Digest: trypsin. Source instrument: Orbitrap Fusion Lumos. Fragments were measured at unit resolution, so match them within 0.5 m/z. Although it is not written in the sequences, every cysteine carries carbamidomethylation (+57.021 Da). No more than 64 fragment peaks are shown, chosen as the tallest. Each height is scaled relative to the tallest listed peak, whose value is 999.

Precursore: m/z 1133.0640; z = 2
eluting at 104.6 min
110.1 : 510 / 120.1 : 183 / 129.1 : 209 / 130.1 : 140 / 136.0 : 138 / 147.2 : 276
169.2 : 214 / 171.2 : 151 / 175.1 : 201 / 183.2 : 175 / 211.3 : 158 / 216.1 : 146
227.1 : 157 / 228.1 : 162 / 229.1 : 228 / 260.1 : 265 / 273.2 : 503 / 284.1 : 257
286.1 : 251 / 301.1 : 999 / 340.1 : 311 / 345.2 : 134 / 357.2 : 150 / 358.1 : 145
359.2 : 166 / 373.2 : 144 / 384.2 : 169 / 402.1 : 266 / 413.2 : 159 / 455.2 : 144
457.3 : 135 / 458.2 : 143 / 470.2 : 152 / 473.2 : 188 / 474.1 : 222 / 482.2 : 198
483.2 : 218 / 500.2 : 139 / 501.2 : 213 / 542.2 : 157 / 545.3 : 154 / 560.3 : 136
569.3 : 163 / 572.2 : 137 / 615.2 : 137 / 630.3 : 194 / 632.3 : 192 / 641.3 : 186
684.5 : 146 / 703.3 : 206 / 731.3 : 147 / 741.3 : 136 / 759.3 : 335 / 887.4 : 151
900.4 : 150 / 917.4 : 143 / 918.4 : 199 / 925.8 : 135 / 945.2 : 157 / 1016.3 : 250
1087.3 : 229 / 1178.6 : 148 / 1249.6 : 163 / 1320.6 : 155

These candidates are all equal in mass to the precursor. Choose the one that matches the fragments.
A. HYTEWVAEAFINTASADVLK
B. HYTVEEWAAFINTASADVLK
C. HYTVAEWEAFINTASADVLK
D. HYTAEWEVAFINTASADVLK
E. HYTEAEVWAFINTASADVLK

B, which is HYTVEEWAAFINTASADVLK.

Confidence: 99%
Explained peaks: {"120.1": "imm F", "129.1": "y1-H2O", "136.0": "imm Y", "147.2": "y1", "260.1": "y2", "273.2": "a2", "301.1": "b2", "359.2": "y3", "402.1": "b3", "457.3": "y4-NH3", "473.2": "a4", "474.1": "y4", "483.2": "b4-H2O", "501.2": "b4", "545.3": "y5", "615.2": "y6-NH3", "630.3": "b5", "632.3": "y6", "703.3": "y7", "731.3": "a6", "741.3": "b6-H2O", "759.3": "b6", "900.4": "y9-H2O", "917.4": "a7", "918.4": "y9", "1016.3": "b8", "1087.3": "b9", "1178.6": "y11", "1249.6": "y12", "1320.6": "y13"}